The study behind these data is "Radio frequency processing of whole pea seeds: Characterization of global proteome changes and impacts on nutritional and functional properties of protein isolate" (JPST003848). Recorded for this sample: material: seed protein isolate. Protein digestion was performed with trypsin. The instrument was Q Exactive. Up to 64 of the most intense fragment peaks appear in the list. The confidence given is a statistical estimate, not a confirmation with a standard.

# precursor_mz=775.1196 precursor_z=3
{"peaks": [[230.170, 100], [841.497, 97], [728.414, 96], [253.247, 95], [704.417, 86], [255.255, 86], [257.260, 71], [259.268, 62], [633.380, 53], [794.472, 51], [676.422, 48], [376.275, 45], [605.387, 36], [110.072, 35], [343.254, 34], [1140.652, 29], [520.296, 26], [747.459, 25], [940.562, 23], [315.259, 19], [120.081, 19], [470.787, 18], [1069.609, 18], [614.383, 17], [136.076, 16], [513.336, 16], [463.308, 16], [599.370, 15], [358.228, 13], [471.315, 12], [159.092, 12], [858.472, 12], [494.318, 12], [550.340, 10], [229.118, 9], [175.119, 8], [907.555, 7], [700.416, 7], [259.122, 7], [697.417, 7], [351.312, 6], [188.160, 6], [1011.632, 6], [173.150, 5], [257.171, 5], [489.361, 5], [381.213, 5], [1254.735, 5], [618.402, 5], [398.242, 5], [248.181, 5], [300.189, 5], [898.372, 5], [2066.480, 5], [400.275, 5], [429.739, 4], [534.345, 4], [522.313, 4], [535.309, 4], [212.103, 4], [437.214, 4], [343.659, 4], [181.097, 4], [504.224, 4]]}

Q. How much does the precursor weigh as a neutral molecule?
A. Taking the proton mass 1.00728 off the m/z and then multiplying by 3 gives 2322.337 Da.

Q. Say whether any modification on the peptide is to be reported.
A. Yes. Modification list: a TMT 6/10/11-plex tag on the N-terminus, oxidation on M13 and a TMT 6/10/11-plex tag on K16.

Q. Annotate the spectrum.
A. immonium H (110.072); whole tag (230.170); y(2)^2 (257.171); b(1) (358.228); y(1) (376.275); y(4)^2 (381.213); y(5)^2 (429.739); b(2) (471.315); y(2) (513.336); b(3) (599.370); y(3) (614.383); y(4)-64 (697.417); a(4) (700.416); b(4) (728.414); y(5)-64 (794.472); b(5) (841.497); y(5) (858.472); y(6)-64 (907.555); b(6) (940.562); b(7) (1069.609); b(8) (1140.652); y(9) (1254.735)

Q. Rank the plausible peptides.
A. (tmt)-QIQELVEAIVLPM(ox)THK(tmt)
Posterior probability: 99%
Close rivals: none in contention

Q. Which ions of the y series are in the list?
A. y1, y2, y3, y4, y5 and y9.